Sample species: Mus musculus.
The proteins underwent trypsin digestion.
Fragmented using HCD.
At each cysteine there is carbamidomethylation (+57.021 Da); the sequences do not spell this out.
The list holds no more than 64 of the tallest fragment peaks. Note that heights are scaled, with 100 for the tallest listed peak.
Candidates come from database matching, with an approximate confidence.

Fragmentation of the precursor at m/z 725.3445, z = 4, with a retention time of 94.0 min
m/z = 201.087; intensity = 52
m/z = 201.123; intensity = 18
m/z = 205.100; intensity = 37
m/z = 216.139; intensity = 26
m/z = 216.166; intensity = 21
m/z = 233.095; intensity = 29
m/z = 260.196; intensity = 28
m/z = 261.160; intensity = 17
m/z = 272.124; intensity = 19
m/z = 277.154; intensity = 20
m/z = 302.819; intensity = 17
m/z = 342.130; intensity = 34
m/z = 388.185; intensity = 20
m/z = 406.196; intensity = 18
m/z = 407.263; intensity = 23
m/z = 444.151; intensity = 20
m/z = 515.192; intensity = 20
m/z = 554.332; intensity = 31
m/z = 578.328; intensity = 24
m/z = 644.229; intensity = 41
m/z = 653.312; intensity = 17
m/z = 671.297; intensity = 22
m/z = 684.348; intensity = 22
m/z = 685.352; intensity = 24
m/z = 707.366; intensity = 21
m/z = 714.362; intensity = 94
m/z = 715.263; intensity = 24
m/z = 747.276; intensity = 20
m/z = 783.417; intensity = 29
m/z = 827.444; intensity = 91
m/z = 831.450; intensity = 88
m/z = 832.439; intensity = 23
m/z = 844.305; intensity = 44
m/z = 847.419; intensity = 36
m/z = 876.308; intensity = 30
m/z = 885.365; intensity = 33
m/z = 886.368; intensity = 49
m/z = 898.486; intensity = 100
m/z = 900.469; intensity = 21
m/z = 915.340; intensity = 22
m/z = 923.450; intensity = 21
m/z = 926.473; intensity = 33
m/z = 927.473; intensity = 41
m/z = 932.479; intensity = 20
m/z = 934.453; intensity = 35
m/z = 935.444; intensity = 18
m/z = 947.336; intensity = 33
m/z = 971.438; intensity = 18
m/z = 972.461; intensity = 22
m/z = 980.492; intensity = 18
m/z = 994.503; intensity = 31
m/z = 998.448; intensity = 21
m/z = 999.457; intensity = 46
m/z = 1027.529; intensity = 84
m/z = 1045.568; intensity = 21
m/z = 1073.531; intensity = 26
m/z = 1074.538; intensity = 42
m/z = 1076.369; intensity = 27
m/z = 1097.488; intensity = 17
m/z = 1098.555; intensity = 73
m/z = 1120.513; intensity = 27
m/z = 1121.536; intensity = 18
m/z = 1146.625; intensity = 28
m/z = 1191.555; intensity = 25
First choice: [+42.0106]-LDSQNAQGYEWIFIAWSPDHSHVR
How sure: 30%
Close rivals: none of these 70%
Neutral mass: 2897.349 Da
Marked peaks:
| m/z | ion |
|---|---|
| 847.419 | y7 |
| 934.453 | y8 |
| 1120.513 | y9 |
| 1191.555 | y10 |
| 671.297 | b6 |